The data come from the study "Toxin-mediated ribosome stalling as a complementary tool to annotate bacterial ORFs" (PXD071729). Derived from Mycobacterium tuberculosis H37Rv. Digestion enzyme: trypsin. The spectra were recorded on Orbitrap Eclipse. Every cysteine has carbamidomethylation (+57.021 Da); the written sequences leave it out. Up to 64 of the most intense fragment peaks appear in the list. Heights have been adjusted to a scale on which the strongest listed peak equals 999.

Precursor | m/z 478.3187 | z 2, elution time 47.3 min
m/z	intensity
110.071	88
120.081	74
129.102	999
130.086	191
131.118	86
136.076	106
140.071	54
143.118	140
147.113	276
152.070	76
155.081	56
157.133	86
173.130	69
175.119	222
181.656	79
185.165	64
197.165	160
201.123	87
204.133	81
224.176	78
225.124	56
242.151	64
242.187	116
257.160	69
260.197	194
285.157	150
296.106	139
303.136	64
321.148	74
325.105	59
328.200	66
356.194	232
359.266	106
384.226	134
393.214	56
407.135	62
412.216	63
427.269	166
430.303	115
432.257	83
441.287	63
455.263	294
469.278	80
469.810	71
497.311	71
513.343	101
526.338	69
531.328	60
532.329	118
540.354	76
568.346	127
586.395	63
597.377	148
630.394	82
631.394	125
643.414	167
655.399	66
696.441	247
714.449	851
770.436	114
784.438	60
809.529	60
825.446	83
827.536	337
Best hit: KLAGGVAVIK
ID confidence: confident, 99%
Modified residues: none | Monoisotopic mass: 954.6226 Da | Intensity explained: 52% | Bonds covered: 9 of 9 | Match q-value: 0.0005 | Stretches of unproven order: none
Peaks accounted for:
147.113: y1
260.197: y2
359.266: y3
430.303: y4
586.395: y6
643.414: y7
714.449: y8
827.536: y9
242.187: b2
427.269: b5
526.338: b6
597.377: b7
696.441: b8
809.529: b9
129.102: y1-H2O
130.086: y1-NH3
224.176: b2-H2O
469.810: parent-NH3^2+
242.151: int(LAG)
285.157: int(AGGV)